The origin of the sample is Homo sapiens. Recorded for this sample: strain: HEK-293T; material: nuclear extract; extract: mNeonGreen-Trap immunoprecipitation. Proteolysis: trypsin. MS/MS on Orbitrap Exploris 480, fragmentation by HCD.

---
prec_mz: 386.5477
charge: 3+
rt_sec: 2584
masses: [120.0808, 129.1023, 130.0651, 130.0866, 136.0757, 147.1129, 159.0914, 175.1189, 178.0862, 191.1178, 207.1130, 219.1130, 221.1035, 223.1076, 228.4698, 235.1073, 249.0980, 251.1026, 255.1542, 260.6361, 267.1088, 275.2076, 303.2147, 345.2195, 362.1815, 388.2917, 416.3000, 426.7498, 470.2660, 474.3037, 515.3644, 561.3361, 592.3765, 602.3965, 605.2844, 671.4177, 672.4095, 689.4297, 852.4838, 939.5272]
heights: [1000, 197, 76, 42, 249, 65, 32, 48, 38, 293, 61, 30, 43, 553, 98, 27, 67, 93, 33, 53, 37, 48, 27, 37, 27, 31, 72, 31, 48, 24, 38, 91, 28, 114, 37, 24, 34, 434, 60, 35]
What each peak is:
m/z 120.0808: imm(F)
m/z 129.1023: y1-H2O+
m/z 130.0866: y1-NH3+
m/z 136.0757: imm(Y)
m/z 147.1129: y1+
m/z 191.1178: a2+
m/z 207.1130: FS-CO internal
m/z 219.1130: b2+
m/z 223.1076: SY-CO internal
m/z 235.1073: FS internal
m/z 251.1026: SY internal
m/z 303.2147: y2+
m/z 345.2195: y6++
m/z 416.3000: y3+
m/z 426.7498: y7++
m/z 470.2660: y8++
m/z 515.3644: y4+
m/z 602.3965: y5+
m/z 671.4177: y6-H2O+
m/z 672.4095: y6-NH3+
m/z 689.4297: y6+
m/z 852.4838: y7+
m/z 939.5272: y8+
Candidates:
1) AFSYSSVLRK	0.99
PTMs: none | Theoretical neutral mass: 1156.6241 Da | Protein match: Zinc finger protein 16 (ZNF16, P17020) | Protein positions: 469-478 | Species: Homo sapiens | Measured neutral mass: 1156.621 Da